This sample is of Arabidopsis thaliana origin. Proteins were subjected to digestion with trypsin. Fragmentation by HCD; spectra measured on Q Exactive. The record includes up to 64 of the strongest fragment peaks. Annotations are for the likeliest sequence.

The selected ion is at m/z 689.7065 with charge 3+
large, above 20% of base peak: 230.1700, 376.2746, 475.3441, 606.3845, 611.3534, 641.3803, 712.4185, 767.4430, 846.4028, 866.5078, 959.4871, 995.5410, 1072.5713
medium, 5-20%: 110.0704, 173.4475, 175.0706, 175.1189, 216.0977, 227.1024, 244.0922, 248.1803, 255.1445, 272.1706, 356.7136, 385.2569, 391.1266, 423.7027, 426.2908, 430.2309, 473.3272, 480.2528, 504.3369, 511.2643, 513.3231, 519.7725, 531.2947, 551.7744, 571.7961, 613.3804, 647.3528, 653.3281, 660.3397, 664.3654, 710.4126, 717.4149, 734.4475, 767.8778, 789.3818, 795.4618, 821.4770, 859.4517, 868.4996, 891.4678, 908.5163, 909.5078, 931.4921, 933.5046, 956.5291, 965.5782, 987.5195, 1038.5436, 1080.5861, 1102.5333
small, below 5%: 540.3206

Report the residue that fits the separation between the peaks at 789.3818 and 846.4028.
The gap equals 57.0210 and corresponds to glycine (G), which has a residue mass of 57.0215.

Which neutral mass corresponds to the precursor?
Computed: 2066.098 Da. Method: (m/z − 1.00728) × 3.

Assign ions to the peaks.
y1	376.2746
y2	475.3441
y3	606.3845
y4	734.4475
y5	821.4770
y7	995.5410
y9^2	611.3534
b3	531.2947
b4	660.3397
b5	789.3818
b6	846.4028
b7	959.4871
b8	1072.5713
y4-NH3	717.4149
a7	931.4921
int(SS)	175.0706
int(SQ)	216.0977
cleaved tag	230.1700

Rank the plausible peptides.
(tmt)-ETAEEGLISSSQMVK(tmt) (confidence 99%)

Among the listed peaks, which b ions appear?
b3, b4, b5, b6, b7 and b8.

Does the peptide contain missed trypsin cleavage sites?
No site was missed.

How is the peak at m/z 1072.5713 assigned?
m/z 1072.5713 = b8; the first 8 residues (ETAEEGLI), charge 1+.

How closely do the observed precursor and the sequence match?
The calculated m/z equals 689.7063; accordingly, the error equals +0.3 ppm.